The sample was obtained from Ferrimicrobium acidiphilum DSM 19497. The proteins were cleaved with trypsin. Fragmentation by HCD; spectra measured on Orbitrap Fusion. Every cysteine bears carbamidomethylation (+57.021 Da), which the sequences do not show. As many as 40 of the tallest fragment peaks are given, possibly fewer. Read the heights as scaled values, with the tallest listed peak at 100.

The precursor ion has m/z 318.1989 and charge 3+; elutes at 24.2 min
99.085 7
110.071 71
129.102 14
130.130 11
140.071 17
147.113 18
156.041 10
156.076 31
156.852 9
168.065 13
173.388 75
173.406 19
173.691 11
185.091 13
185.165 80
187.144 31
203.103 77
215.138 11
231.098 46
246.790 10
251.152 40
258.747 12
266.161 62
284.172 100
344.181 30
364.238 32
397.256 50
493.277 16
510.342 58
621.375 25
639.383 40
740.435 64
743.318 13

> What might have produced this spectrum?
VITELLHK
Estimated confidence: 99%

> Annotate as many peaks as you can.
m/z 110.07: imm. H
m/z 129.10: y1-H2O
m/z 147.11: y1
m/z 185.17: a2
m/z 187.14: internal IT-CO
m/z 203.10: internal TE-CO
m/z 215.14: internal IT
m/z 231.10: internal TE
m/z 251.15: internal LH
m/z 266.16: y2-H2O
m/z 284.17: y2
m/z 344.18: internal ITE
m/z 364.24: internal LLH
m/z 397.26: y3
m/z 493.28: internal ELLH
m/z 510.34: y4
m/z 621.38: y5-H2O
m/z 639.38: y5
m/z 740.44: y6

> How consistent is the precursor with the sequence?
That is an error of -0.5 ppm, since the calculated m/z is 318.1990.

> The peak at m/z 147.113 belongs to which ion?
The peak at m/z 147.113 is y1: the last residue (K), charge 1+.

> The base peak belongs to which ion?
m/z 284.172 is labelled y2, which refers to the last 2 residues (HK), charge 1+.